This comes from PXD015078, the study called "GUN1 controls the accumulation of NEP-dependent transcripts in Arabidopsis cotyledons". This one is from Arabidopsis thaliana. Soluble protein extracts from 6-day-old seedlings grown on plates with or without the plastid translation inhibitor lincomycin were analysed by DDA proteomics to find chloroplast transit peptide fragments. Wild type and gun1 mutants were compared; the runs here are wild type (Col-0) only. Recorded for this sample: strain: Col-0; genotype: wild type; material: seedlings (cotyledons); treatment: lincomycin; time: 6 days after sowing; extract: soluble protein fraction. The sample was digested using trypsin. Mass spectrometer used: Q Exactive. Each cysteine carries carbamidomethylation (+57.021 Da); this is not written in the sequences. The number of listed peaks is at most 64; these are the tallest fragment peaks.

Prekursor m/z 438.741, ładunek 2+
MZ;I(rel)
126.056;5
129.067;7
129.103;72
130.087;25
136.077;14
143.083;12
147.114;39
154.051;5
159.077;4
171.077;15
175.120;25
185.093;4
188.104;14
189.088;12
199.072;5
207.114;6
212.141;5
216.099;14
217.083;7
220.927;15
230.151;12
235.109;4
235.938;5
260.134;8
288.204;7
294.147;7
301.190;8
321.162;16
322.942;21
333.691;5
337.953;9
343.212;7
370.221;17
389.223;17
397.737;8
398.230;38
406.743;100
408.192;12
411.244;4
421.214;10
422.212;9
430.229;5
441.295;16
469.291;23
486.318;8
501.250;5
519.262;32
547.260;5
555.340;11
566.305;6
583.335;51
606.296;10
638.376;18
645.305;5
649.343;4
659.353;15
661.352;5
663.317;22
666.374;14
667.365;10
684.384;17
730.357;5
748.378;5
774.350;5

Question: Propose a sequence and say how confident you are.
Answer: RVNVNM[Oxidation]K - secure, 98%

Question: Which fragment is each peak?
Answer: 406.743 (prec-CH4SO++); 129.103 (y_1-H2O+); 583.335 (b_5+); 147.114 (y_1+); 130.087 (y_1-NH3+); 469.291 (b_4+); 370.221 (b_3+); 441.295 (a_4+); 666.374 (b_6-CH4SO+); 230.151 (y_2-CH4SO+); 408.192 (y_3+); 555.340 (a_5+); 294.147 (y_2+); 566.305 (b_5-NH3+); 730.357 (b_6+); 430.229 (prec-NH3++)

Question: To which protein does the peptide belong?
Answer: Large ribosomal subunit protein uL4y (RPL4D, P49691), residues 120 to 126 (other genes whose proteins hold it: 7).